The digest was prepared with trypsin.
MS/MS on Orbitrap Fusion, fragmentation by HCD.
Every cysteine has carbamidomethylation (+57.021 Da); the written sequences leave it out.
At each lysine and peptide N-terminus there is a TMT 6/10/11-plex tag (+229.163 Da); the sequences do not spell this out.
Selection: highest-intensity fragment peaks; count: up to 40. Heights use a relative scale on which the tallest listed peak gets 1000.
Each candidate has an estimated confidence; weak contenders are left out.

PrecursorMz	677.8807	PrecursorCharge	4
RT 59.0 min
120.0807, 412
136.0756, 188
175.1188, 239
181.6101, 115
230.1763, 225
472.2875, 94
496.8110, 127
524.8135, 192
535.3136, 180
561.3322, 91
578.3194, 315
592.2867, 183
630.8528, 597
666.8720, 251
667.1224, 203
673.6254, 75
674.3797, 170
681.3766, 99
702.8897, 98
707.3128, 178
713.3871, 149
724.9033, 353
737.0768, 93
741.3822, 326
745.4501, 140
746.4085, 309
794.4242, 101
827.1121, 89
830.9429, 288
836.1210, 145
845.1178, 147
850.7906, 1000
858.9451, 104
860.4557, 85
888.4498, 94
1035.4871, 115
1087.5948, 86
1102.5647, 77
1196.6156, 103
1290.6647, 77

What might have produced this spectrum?
GFTPLFRPDTPEEYKPTVR
Probability: 99%

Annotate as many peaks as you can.
175.1188 y1, 472.2875 y4, 496.8110 y6^2, 561.3322 y7^2, 674.3797 y9^2, 724.9033 y10^2, 830.9429 y12^2, 1087.5948 y16^2, 535.3136 b3, 745.4501 b5, 524.8135 b7^2, 630.8528 b9^2, 681.3766 b10^2, 794.4242 b12^2, 858.9451 b13^2, 746.4085 b15^3, 673.6254 p-NH3^4, 120.0807 imm(F), 136.0756 imm(Y)

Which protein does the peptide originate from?
Glutathione S-transferase GstA (gstA, P0A9D3), residues 108 to 126.

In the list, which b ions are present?
b3, b5, b7, b9, b10, b12, b13 and b15.